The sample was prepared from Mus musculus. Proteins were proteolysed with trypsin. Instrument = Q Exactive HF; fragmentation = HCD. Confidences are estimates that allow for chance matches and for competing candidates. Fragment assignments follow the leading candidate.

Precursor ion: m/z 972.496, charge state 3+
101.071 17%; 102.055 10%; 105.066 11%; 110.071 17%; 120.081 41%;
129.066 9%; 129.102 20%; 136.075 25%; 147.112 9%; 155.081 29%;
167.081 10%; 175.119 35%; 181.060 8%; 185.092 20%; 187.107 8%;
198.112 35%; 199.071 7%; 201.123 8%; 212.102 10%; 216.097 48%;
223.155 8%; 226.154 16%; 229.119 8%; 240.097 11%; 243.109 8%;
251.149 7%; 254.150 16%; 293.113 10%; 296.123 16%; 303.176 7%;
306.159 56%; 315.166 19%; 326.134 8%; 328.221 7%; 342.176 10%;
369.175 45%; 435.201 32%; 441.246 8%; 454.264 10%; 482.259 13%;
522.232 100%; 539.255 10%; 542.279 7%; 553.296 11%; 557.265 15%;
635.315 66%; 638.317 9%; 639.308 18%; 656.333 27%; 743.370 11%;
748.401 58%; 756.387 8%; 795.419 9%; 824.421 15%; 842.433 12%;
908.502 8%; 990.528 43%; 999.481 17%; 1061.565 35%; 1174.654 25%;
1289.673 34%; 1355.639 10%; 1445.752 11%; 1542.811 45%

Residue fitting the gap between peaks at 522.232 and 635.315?
For a gap of 113.083, the match is leucine or isoleucine (L/I), with residue mass 113.084.

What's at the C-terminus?
R, arginine.

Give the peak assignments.
175.119 is y1, 306.159 is y2, 435.201 is y3, 522.232 is y4, 635.315 is y5, 748.401 is y6, 990.528 is y7, 1061.565 is y8, 1174.654 is y9, 1289.673 is y10, 1445.752 is y12, 1542.811 is y13, 216.097 is b2, 315.166 is b3, 557.265 is b6, 656.333 is b7, 743.370 is b8, 842.433 is b9, 199.071 is b2-NH3, 539.255 is b6-H2O, 638.317 is b7-H2O, 639.308 is b7-NH3, 824.421 is b9-H2O, 1355.639 is b14-H2O, 155.081 is internal PG, 187.107 is internal VS, 201.123 is internal LS, 229.119 is internal VE, 243.109 is internal GGQ, 254.150 is internal PGV, 342.176 is internal QVGG, 369.175 is internal PGVD, 482.259 is internal PGVDL, 553.296 is internal PGVDLA, 101.071 is imm(Q), 102.055 is imm(E)

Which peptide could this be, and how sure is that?
SQVGGQVSVEVDSTPGVDLAK[GG]ILSEMR (prob. 90%)